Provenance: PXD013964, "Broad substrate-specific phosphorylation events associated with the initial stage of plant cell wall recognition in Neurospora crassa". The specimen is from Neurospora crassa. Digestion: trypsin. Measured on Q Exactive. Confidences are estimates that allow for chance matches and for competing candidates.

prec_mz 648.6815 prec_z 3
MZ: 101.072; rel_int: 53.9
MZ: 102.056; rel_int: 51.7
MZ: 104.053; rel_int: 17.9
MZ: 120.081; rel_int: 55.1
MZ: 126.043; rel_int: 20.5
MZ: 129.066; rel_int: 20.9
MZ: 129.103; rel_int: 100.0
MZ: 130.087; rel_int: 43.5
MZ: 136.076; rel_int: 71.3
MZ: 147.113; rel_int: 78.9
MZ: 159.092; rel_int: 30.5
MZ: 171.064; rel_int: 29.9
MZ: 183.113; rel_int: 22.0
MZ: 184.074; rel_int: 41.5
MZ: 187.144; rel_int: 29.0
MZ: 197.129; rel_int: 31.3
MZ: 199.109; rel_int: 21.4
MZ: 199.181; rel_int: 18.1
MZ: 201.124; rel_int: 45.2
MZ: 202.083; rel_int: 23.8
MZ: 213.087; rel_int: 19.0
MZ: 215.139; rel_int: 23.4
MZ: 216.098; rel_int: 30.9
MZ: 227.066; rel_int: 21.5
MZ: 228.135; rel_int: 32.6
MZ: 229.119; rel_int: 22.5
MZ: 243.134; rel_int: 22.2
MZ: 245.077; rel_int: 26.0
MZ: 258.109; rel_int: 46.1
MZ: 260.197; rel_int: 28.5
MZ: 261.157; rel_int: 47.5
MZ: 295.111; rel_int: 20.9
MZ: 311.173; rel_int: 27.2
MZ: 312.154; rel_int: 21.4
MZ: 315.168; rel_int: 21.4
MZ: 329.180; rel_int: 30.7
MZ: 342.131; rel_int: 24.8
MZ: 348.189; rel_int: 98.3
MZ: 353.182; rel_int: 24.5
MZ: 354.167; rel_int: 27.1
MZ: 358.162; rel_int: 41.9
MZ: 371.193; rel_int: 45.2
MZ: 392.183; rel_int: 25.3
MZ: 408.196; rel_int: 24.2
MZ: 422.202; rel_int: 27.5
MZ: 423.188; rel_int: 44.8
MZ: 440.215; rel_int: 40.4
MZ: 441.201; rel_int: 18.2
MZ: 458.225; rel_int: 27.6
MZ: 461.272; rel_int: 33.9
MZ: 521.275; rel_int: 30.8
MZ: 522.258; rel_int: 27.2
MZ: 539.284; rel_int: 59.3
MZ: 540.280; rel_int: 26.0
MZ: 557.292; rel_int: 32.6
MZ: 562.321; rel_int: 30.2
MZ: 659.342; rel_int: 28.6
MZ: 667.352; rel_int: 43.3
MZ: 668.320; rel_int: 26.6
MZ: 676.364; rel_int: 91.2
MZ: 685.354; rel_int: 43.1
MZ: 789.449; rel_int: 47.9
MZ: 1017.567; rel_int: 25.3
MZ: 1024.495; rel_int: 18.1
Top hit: QELSVQLEDLLNTLSNK 99%
PTMs: none | Theoretical neutral mass: 1943.0211 Da | Error: +0.8 ppm | Matched intensity: 72% | Backbone bonds with an ion: 13 of 16 | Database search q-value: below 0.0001 | Protein's organism: Neurospora crassa | Neutral mass: 1943.023 Da
Fragment ions: 147.113 y(1) | 261.157 y(2) | 348.189 y(3) | 461.272 y(4) | 562.321 y(5) | 676.364 y(6) | 789.449 y(7) | 1017.567 y(9) | 258.109 b(2) | 371.193 b(3) | 458.225 b(4) | 557.292 b(5) | 685.354 b(6) | 129.103 y(1)-H2O | 130.087 y(1)-NH3 | 659.342 y(6)-NH3 | 353.182 b(3)-H2O | 354.167 b(3)-NH3 | 440.215 b(4)-H2O | 441.201 b(4)-NH3 | 539.284 b(5)-H2O | 668.320 b(6)-NH3 | 1024.495 b(9)-H2O | 101.072 a(1) | 183.113 internal LS-H2O | 184.074 internal SN-H2O | 187.144 internal TL-CO | 197.129 internal TL-H2O | 201.124 internal LS | 202.083 internal SN | 215.139 internal TL | 216.098 internal NT | 227.066 internal ED-H2O | 228.135 internal VQ | 229.119 internal DL | 243.134 internal EL | 245.077 internal ED | 311.173 internal LNT-H2O | 315.168 internal SVQ | 329.180 internal LNT | 358.162 internal LED | 102.056 imm E